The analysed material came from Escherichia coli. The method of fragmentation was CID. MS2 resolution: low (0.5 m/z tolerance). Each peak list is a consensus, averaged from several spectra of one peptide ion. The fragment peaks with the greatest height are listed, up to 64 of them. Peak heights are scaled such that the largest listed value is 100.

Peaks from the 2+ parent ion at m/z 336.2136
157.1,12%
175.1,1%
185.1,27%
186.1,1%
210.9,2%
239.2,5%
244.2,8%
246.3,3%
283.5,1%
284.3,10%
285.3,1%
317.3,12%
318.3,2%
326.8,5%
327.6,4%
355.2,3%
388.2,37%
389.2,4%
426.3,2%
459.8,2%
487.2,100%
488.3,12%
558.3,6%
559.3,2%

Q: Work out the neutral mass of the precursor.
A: The m/z less the proton mass (1.00728), all multiplied by 2, is 670.413 Da.

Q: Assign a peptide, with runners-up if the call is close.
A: LAVAAAR
Estimated probability: 99%
Other contenders: nothing close

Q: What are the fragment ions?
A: 175.1 (y1+); 246.3 (y2+); 317.3 (y3+); 388.2 (y4+); 487.2 (y5+); 244.2 (y5++); 558.3 (y6+); 185.1 (b2+); 284.3 (b3+); 355.2 (b4+); 157.1 (a2+ or y1-H2O+); 389.2 (y4+ M+1); 488.3 (y5+ M+1); 559.3 (y6+ M+1)

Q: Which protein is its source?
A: Bifunctional protein HldE (hldE, P76658), residues 330 to 336.

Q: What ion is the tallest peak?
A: It is y5+ at m/z 487.2: the last 5 residues (VAAAR), charge 1+.

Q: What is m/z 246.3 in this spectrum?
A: That's y2+ at m/z 246.3, in other words the last 2 residues (AR), charge 1+.

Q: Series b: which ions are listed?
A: b2, b3 and b4.